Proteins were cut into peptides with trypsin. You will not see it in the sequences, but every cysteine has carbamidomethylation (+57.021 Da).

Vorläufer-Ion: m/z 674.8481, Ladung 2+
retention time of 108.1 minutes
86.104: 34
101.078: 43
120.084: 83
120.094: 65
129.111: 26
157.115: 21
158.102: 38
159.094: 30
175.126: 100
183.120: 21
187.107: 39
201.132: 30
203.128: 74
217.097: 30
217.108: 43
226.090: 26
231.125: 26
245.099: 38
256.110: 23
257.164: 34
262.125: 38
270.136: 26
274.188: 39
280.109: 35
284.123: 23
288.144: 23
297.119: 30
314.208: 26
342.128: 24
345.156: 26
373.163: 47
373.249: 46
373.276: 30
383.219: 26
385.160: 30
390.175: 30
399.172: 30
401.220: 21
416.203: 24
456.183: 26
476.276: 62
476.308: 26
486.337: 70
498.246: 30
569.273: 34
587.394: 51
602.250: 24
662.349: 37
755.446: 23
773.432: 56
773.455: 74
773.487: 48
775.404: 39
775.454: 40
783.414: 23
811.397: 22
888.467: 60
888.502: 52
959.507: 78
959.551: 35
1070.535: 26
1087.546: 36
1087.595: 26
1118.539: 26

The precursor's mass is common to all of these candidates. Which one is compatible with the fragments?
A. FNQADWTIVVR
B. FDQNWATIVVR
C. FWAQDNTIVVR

The answer is FNQADWTIVVR, option A. Matching b and y ions: 10 for A, 4 for B and 4 for C.

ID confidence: 99%
Labelled peaks:
imm F 120.08
imm R 129.11
imm W 159.09
b2-NH3 245.10
y2-NH3 257.16
b2 262.13
y2 274.19
int(TIV) 314.21
b3-NH3 373.16
y3 373.25
b3 390.18
int(WTI) 401.22
y4 486.34
y5 587.39
y6-H2O 755.45
y6 773.46
y7 888.50
y8 959.55
y9-NH3 1070.54
y9 1087.60